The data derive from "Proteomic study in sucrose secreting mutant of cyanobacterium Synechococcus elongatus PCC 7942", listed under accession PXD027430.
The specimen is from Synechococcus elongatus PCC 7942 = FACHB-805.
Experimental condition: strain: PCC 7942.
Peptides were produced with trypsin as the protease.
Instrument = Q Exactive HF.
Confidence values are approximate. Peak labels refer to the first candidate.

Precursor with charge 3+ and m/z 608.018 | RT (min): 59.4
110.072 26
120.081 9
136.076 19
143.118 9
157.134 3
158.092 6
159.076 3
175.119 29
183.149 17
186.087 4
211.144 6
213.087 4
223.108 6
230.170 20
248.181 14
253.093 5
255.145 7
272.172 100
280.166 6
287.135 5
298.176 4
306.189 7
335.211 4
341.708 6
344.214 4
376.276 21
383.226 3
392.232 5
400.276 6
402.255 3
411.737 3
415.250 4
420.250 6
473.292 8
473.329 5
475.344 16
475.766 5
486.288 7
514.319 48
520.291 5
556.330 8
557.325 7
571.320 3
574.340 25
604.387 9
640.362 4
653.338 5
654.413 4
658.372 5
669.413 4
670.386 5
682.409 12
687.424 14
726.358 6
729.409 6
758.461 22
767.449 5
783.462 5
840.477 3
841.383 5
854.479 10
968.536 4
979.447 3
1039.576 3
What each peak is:
158.092	y(1)-NH3
175.119	y(1)
230.170	tag ion
255.145	y(2)-NH3
272.172	y(2)
287.135	TGQ internal
400.276	b(2)
514.319	b(3)
571.320	y(5)
654.413	a(5)
670.386	y(6)
682.409	b(5)
783.462	b(6)
840.477	b(7)
968.536	b(8)
1039.576	b(9)
Candidate: (tmt)-GINPATGQAIVAIDPR (prob. 99%)
Modified residues: a TMT 6/10/11-plex tag on the N-terminus; Molecular formula: C77[13C]4H137N22[15N]O24; Monoisotopic mass: 1821.0311 Da; Backbone bonds with an ion: 11 of 15; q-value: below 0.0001; Observed mass: 1821.032 Da; Order not fixed by the main ion series: G1-I2, P4-A5, A12-D14